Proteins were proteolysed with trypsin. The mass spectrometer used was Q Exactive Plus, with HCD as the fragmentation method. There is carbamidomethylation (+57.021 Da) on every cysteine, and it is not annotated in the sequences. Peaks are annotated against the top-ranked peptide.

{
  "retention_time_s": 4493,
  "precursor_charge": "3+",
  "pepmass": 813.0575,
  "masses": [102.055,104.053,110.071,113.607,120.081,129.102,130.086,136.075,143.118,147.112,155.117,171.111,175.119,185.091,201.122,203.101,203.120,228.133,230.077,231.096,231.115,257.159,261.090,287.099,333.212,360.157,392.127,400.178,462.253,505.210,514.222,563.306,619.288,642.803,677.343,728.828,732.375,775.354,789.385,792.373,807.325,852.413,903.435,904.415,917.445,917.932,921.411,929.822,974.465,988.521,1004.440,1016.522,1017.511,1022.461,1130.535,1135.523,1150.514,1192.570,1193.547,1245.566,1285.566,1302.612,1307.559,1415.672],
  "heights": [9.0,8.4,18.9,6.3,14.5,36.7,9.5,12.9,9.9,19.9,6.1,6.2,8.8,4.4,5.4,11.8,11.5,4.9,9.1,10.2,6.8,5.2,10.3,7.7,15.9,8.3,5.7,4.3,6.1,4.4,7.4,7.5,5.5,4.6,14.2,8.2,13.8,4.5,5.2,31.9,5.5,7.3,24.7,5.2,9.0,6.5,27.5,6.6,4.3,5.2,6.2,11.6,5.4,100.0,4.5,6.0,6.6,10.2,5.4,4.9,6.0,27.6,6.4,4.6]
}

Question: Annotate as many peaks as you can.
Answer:
* 147.112 = y1 +K
* 333.212 = y3 +SV
* 462.253 = y4 +E
* 563.306 = y5 +T
* 677.343 = y6 +N
* 792.373 = y7 +D
* 921.411 = y8 +E
* 1022.461 = y9 +T
* 1192.570 = y11 +GI
* 619.288 = b5
* 732.375 = b6 +L
* 789.385 = b7 +G
* 903.435 = b9 +GG
* 1016.522 = b10 +L
* 1302.612 = b13 +NDG
* 129.102 = y1-H2O
* 130.086 = y1-NH3
* 1004.440 = y9-H2O
* 642.803 = b13-H2O²⁺
* 988.521 = a10
* 143.118 = int LG-CO
* 171.111 = int LG
* 203.101 = int TE-CO
* 203.120 = int VM-CO
* 228.133 = int LN
* 230.077 = int ND
* 231.096 = int TE
* 231.115 = int VM
* 261.090 = int ME
* 287.099 = int NDG
* 360.157 = int VME
* 392.127 = int MEM
* 400.178 = int GLND
* 505.210 = int MEML
* 102.055 = Imm-E
* 104.053 = Imm-M

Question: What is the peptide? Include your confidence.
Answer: KVMEMLGGGLNDGITEDNTESVK (almost certain, 99%)

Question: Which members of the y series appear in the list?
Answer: y1, y3, y4, y5, y6, y7, y8, y9 and y11.

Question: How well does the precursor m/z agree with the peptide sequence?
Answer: From the calculated m/z, 813.0577, an error of -0.2 ppm follows.

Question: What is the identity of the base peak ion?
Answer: m/z 1022.461 corresponds to y9, i.e. the last 9 residues (TEDNTESVK), charge 1+.